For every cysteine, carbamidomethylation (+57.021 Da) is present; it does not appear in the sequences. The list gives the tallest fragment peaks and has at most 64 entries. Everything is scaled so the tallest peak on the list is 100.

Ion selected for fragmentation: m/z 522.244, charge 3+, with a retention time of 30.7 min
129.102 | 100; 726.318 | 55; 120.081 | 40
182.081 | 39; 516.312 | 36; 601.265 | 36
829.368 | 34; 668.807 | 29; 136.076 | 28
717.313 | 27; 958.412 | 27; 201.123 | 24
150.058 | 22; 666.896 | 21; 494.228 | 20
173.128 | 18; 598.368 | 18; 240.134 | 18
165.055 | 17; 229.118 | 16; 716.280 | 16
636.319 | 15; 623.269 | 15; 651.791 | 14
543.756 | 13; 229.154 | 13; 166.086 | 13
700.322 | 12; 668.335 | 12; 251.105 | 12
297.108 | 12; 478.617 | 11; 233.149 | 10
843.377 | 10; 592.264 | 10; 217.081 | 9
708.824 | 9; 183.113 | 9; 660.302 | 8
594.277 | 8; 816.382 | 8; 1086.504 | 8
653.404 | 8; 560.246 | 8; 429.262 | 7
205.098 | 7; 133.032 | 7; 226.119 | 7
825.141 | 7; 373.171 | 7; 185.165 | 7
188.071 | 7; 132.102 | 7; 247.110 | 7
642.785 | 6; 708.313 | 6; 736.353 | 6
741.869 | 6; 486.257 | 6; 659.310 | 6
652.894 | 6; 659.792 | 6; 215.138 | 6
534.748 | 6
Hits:
#1 IDARDEELEKDTM | 99%
Chemical formula: C63H105N17O27S | Monoisotopic mass: 1563.7087 Da | Backbone bonds with an ion: 8 of 12 | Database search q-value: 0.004 | Organism: Homo sapiens | Neutral mass: 1563.710 Da | Residues whose order the peaks leave open: A3-E6, K10-D11
Matched peaks:
129.102 | 100 <unassigned>; 726.318 | 55 <y12++>; 120.081 | 40 <unassigned>
182.081 | 39 <unassigned>; 516.312 | 36 <unassigned>; 601.265 | 36 <unassigned>
829.368 | 34 <b7>; 668.807 | 29 <y11++>; 136.076 | 28 <unassigned>
717.313 | 27 <y12-H2O++>; 958.412 | 27 <unassigned>; 201.123 | 24 <a2>
150.058 | 22 <y1>; 666.896 | 21 <unassigned>; 494.228 | 20 <y4>
173.128 | 18 <unassigned>; 598.368 | 18 <unassigned>; 240.134 | 18 <unassigned>
165.055 | 17 <unassigned>; 229.118 | 16 <b2>; 716.280 | 16 <unassigned>
636.319 | 15 <unassigned>; 623.269 | 15 <y5>; 651.791 | 14 <unassigned>
543.756 | 13 <unassigned>; 229.154 | 13 <unassigned>; 166.086 | 13 <unassigned>
700.322 | 12 <b6>; 668.335 | 12 <unassigned>; 251.105 | 12 <y2>
297.108 | 12 <unassigned>; 478.617 | 11 <unassigned>; 233.149 | 10 <unassigned>
843.377 | 10 <unassigned>; 592.264 | 10 <unassigned>; 217.081 | 9 <unassigned>
708.824 | 9 <unassigned>; 183.113 | 9 <unassigned>; 660.302 | 8 <unassigned>
594.277 | 8 <unassigned>; 816.382 | 8 <unassigned>; 1086.504 | 8 <unassigned>
653.404 | 8 <unassigned>; 560.246 | 8 <unassigned>; 429.262 | 7 <unassigned>
205.098 | 7 <unassigned>; 133.032 | 7 <unassigned>; 226.119 | 7 <unassigned>
825.141 | 7 <unassigned>; 373.171 | 7 <internal EKD>; 185.165 | 7 <unassigned>
188.071 | 7 <unassigned>; 132.102 | 7 <unassigned>; 247.110 | 7 <unassigned>
642.785 | 6 <unassigned>; 708.313 | 6 <unassigned>; 736.353 | 6 <y6>
741.869 | 6 <unassigned>; 486.257 | 6 <internal LEKD>; 659.310 | 6 <unassigned>
652.894 | 6 <unassigned>; 659.792 | 6 <unassigned>; 215.138 | 6 <unassigned>
534.748 | 6 <unassigned>

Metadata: Organism of origin: Homo sapiens. Sample conditions: strain: HEK 293T; extract: chymotrypsin digest. Proteolysis: chymotrypsin. The instrument was Q Exactive, and the fragmentation method was HCD.